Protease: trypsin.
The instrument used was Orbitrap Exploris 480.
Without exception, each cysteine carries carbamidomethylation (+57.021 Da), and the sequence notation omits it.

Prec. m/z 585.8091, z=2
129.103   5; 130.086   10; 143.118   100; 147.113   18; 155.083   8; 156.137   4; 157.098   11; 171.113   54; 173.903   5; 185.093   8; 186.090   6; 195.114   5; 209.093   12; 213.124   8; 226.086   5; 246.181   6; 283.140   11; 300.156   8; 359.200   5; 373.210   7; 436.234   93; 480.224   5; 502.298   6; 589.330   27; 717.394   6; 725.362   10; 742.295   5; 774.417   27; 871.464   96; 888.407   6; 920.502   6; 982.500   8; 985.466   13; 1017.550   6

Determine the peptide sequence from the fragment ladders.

The neutral mass calculated from the precursor m/z 585.8091 and charge 2+ is 1169.604 Da.

y series, C-terminal end first, starting from the mass of water plus a proton (19.018):
y1 147.113: +128.095 = K
y2 246.181: +99.068 = V
y4 502.298: +256.117 = possibly Q + Q
y5 589.330: +87.032 = S
y6 717.394: +128.064 = Q
y7 774.417: +57.023 = G
y8 871.464: +97.047 = P
Beyond the last y ion, up to the whole peptide (MH+): 299.15 = a gap that may be L/I + W (this step gives no order)

b ladder, read from the N-terminal end, beginning with a proton (1.007):
b2 171.113: +170.106 = a gap that may be A + V, or G + L/I (this step gives no order)
b3 300.156: +129.043 = E

From these steps alone: {170.106}EPGQS{256.117}VK.

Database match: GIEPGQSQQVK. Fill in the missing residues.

170.106 Da is GI, whose residues add up to 170.106.
256.117 Da is QQ, whose residues add up to 256.117.
The whole peptide comes to 1169.604 Da, against 1169.604 measured.

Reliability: confident, 99%
Peak assignments:
ion	m/z
a2	143.118
y8	871.464
y8(2+)	436.234
b2	171.113
y5	589.330
y7	774.417
y1	147.113
internal PGQ	283.140
y1-NH3	130.086
y9-H2O	982.500
internal PG	155.083
b3	300.156
y6	717.394
y4	502.298
y2	246.181
y6(2+)	359.200
y1-H2O	129.103